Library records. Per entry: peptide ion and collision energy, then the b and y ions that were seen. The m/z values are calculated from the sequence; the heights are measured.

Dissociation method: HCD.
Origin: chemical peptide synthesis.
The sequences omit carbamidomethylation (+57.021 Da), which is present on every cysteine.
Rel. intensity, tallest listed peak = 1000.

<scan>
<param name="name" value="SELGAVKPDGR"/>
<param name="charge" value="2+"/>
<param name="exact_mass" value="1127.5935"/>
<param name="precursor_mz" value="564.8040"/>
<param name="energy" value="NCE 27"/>
<mz_array>912.526 897.468 799.442 782.441 742.421 685.388 671.383 572.315 557.293 521.288 458.225 456.767 444.220 400.225 387.187 371.714 347.167 336.195 330.166 286.661 232.140 217.082 175.119</mz_array>
<intensity_array>120 380 380 10 110 20 310 430 160 80 220 1000 470 390 80 60 20 10 90 10 840 400 20</intensity_array>
<label>"y9" "b9" "y8" "b8" "y7" "b7" "y6" "y5" "b6" "y10 2+" "b5" "y9 2+" "y4" "y8 2+" "b4" "y7 2+" "y3" "y6 2+" "b3" "y5 2+" "y2" "b2" "y1"</label>
</scan>

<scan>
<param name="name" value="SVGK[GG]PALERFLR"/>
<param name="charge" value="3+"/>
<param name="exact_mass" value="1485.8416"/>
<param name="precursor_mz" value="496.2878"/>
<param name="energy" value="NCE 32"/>
<mz_array>1001.589 700.412 650.878 622.367 591.373 501.298 452.772 435.271 296.190 187.108 175.119</mz_array>
<intensity_array>20 20 1000 110 10 470 10 10 10 70 40</intensity_array>
<label>"y8" "y11 2+" "y10 2+" "y9 2+" "y4" "y8 2+" "y7 2+" "y3" "y4 2+" "b2" "y1"</label>
</scan>

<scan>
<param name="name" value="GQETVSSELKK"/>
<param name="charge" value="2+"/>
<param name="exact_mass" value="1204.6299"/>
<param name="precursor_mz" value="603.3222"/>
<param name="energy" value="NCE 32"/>
<mz_array>1020.557 891.515 790.467 691.398 604.366 574.812 517.334 515.246 510.782 446.261 416.178 395.737 388.292 315.130 275.208 186.087 147.113</mz_array>
<intensity_array>830 700 460 840 170 20 50 20 110 30 90 20 140 210 170 1000 140</intensity_array>
<label>"y9" "y8" "y7" "y6" "y5" "y10 2+" "y4" "b5" "y9 2+" "y8 2+" "b4" "y7 2+" "y3" "b3" "y2" "b2" "y1"</label>
</scan>

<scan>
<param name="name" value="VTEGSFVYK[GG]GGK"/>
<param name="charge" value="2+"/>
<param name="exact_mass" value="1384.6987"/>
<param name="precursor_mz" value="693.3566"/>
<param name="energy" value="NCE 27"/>
<mz_array>1286.638 1239.600 1185.590 1125.557 1056.547 999.526 912.494 883.420 765.425 720.356 666.357 643.822 621.288 593.299 528.777 503.294 500.267 474.219 456.751 387.187 330.166 261.156 204.134 201.123 147.113</mz_array>
<intensity_array>140 30 890 120 1000 380 580 30 560 80 960 650 110 460 90 290 30 120 20 70 30 510 70 450 120</intensity_array>
<label>"y11" "b11" "y10" "b9" "y9" "y8" "y7" "b8" "y6" "b7" "y5" "y11 2+" "b6" "y10 2+" "y9 2+" "y4" "y8 2+" "b5" "y7 2+" "b4" "b3" "y3" "y2" "b2" "y1"</label>
</scan>

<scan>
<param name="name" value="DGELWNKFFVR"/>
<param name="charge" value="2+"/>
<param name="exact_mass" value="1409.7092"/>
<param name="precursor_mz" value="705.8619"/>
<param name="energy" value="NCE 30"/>
<mz_array>1109.625 996.541 990.468 843.400 810.462 648.348 601.262 568.324 555.316 498.774 421.256 415.182 302.098 274.187 175.119 173.056</mz_array>
<intensity_array>280 1000 40 80 940 50 110 680 290 270 250 260 950 180 260 160</intensity_array>
<label>"y8" "y7" "b8" "b7" "y6" "y10 2+" "b5" "y4" "y8 2+" "y7 2+" "y3" "b4" "b3" "y2" "y1" "b2"</label>
</scan>